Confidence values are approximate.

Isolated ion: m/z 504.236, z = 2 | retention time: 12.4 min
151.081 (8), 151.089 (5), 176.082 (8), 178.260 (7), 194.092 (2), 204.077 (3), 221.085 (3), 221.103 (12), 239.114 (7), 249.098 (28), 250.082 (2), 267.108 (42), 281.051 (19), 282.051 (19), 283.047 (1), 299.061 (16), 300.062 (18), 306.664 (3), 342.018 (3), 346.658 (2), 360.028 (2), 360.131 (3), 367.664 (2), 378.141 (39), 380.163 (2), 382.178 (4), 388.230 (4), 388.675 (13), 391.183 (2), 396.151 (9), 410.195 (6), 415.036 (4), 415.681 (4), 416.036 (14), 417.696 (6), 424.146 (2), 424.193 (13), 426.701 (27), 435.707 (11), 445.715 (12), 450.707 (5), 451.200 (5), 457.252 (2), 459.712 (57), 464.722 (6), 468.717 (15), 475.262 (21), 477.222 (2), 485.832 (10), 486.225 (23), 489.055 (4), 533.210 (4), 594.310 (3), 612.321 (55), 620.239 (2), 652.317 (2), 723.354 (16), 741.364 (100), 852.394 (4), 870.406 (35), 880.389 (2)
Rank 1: HEEHSRAAA
P(correct): 99%
Alternative assignments: none in contention
Calculated monoisotopic mass: 1006.4581 Da
Share of listed intensity explained: 67%
Backbone bonds with an ion: 8 of 8
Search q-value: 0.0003
Protein's organism: Homo sapiens
Neutral mass: 1006.457 Da
Order not fixed by the main ion series: none
Ions assigned: 388.230 [y4], 475.262 [y5], 612.321 [y6], 306.664 [y6^2], 741.364 [y7], 870.406 [y8], 435.707 [y8^2], 267.108 [b2], 396.151 [b3], 533.210 [b4], 620.239 [b5], 388.675 [b6^2], 424.193 [b7^2], 459.712 [b8^2], 457.252 [y5-H2O], 594.310 [y6-H2O], 723.354 [y7-H2O], 852.394 [y8-H2O], 426.701 [y8-H2O^2], 249.098 [b2-H2O], 378.141 [b3-H2O], 380.163 [b6-NH3^2], 415.681 [b7-NH3^2], 450.707 [b8-H2O^2], 451.200 [b8-NH3^2], 239.114 [a2]

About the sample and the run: Sample from Homo sapiens. Conditions of this sample: material: brain tumor tissue; clinical group: medulloblastoma; extract: HLA class I immunoprecipitation (W6/32). Enzyme: none (no digestion step). Instrument used: Orbitrap Fusion Lumos. Fragmentation used: CID.